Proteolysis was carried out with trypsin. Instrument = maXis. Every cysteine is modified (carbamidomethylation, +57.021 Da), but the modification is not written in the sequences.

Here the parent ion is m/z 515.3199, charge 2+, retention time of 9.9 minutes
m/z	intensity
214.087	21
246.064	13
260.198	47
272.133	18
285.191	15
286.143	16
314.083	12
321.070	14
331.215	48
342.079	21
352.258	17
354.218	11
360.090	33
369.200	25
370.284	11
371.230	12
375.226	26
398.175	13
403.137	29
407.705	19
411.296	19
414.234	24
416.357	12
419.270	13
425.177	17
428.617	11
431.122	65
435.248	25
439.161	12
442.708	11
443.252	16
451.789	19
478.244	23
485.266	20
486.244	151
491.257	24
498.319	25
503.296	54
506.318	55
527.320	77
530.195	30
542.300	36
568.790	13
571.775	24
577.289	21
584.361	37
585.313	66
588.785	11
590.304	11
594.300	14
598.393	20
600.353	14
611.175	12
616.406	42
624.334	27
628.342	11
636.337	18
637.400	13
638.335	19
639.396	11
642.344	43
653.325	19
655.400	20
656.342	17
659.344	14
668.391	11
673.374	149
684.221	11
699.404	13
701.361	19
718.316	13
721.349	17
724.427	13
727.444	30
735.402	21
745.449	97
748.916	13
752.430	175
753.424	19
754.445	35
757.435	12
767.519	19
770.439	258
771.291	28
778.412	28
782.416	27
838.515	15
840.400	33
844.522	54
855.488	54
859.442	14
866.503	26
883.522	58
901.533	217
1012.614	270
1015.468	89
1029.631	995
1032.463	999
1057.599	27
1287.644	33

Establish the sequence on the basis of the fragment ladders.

The 2+ precursor ion, m/z 515.3199, has neutral mass 1028.625 Da.

y-ion series, C-terminus onward, starting at 19.018 (water plus a proton):
y2 260.198: +241.180 = maybe K + L/I; order not shown
y3 375.226: +115.028 = D
y5 616.406: +241.180 = maybe K + L/I; order not shown
y6 745.449: +129.043 = E
y7 844.522: +99.073 = V
y8 901.533: +57.011 = G
How far from the last y ion to MH+? 128.10 = K

b ladder from the N-terminus, baseline proton = 1.007:
b? 285.191: +284.184 = maybe K + R; order not shown
b? 414.234: +129.043 = E
b? 527.320: +113.086 = L/I
b? 770.439: +243.119 = maybe D + K, or G + W, or R + S; order not shown
b? 883.522: +113.083 = L/I
What remains between the final b ion and the whole peptide (MH+, less water)? 128.10 = K

Joining the ladders at b 527.320 and y 375.226: 128.09 = K

The peptide in the match is KGVELKDIK, at 1028.623 Da by calculation. The mass differences alone cannot distinguish L from I.

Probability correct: 0.99
Marked peaks:
260.198: y2
375.226: y3
616.406: y5
745.449: y6
844.522: y7
901.533: y8
285.191: b3
414.234: b4
527.320: b5
770.439: b7
883.522: b8
598.393: y5-H2O
727.444: y6-H2O
637.400: b6-H2O
752.430: b7-H2O
753.424: b7-NH3
866.503: b8-NH3
506.318: p-H2O^2
1029.631: p
286.143: internal GVE
371.230: internal ELK